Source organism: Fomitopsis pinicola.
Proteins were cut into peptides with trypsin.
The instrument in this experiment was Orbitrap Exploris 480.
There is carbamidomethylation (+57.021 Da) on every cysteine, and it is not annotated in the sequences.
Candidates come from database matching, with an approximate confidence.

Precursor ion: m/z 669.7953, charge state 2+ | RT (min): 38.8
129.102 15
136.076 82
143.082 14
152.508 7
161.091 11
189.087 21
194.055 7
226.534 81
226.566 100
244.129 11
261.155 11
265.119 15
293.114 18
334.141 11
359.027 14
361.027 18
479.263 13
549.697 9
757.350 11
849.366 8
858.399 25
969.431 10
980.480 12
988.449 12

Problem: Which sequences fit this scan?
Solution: STYETDYAFNK
Estimated confidence: 0.99

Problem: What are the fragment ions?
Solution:
261.155  y2 +NK
479.263  y4 +AF
757.350  y6 +DY
858.399  y7 +T
189.087  b2 +ST
129.102  y1-H2O
244.129  y2-NH3
969.431  y8-H2O
334.141  b3-H2O
161.091  a2
136.076  immonium Y

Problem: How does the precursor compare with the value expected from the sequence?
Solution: m/z (calc) = 669.7961; error = -1.1 ppm.

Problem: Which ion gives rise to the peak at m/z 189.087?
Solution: The annotation at m/z 189.087 is b2, which stands for the first 2 residues (ST), charge 1+.